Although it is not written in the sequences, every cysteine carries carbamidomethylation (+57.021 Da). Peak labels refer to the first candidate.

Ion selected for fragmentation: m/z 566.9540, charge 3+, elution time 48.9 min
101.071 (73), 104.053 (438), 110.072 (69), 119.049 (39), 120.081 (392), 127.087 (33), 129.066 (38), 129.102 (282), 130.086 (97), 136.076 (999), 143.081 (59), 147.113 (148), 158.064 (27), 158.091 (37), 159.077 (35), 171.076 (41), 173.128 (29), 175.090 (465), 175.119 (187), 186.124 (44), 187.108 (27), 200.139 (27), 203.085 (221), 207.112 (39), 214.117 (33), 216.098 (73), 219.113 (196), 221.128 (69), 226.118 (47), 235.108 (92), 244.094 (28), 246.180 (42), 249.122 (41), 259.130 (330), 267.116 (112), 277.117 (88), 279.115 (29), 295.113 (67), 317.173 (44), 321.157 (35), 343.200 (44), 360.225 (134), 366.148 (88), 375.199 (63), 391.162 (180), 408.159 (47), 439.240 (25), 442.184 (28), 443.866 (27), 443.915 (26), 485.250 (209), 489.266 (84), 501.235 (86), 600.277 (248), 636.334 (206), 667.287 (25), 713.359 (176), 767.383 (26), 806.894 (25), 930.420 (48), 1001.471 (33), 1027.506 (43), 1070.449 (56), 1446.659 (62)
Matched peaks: 175.119 -> y1 +R; 485.250 -> y3 +FY; 600.277 -> y4 +D; 713.359 -> y5 +I; 216.098 -> b2 +NT; 158.091 -> y1-NH3; 321.157 -> y2-NH3; 120.081 -> imm F; 136.076 -> imm Y
Peptide: NTDVNKNSLIDFYR
How sure: strong
Modifications: none
Chemical formula: C74H115N21O25
Monoisotopic mass: 1697.8373 Da
Cleavages seen: 5 of 13
Protein match: Uncharacterized protein (FUT82_07425, A0A0B7GVD1)
Location: 325-338
Residues the ladder does not order: N1-T2, D3-L9, F12-Y13
Probable second peptide in the scan: MAYMFENVK [z=2] - 147.113 -> y1; 203.085 -> b2; 246.180 -> y2; 360.225 -> y3; 366.148 -> b3; 489.266 -> y4; 636.334 -> y5; 1001.471 -> y8

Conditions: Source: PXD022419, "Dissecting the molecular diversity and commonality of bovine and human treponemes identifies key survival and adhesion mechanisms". Sample details: material: cell pellet. Peptides were produced with trypsin as the protease. Instrument = Q Exactive.